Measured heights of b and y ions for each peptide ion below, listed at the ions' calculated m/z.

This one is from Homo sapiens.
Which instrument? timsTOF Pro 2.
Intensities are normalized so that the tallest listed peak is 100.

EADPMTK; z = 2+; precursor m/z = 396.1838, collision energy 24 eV
662.318   45% y(6)
645.255   27% b(6)
591.281   34% y(5)
476.254   68% y(4)
379.201   66% y(3)
248.160   100% y(2)

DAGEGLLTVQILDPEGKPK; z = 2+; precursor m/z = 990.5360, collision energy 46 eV
1437.831   28% y(13)
1325.695   10% b(13)
1324.747   49% y(12)
1223.699   67% y(11)
1210.668   15% b(12)
1124.631   16% y(10)
1097.584   51% b(11)
996.572   42% y(9)
984.500   28% b(10)
883.488   57% y(8)
856.441   15% b(9)
770.404   100% y(7)
757.373   43% b(8)
656.325   16% b(7)
655.377   74% y(6)
558.325   10% y(5)
543.241   57% b(6)
430.157   30% b(5)
429.282   57% y(4)
373.135   46% b(4)
372.261   35% y(3)
244.166   54% y(2)

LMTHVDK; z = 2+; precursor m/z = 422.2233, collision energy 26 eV
730.355   74% y(6)
697.334   14% b(6)
599.315   100% y(5)
582.307   18% b(5)
498.267   61% y(4)
483.238   14% b(4)
361.208   25% y(3)
346.180   14% b(3)
262.140   26% y(2)
245.132   23% b(2)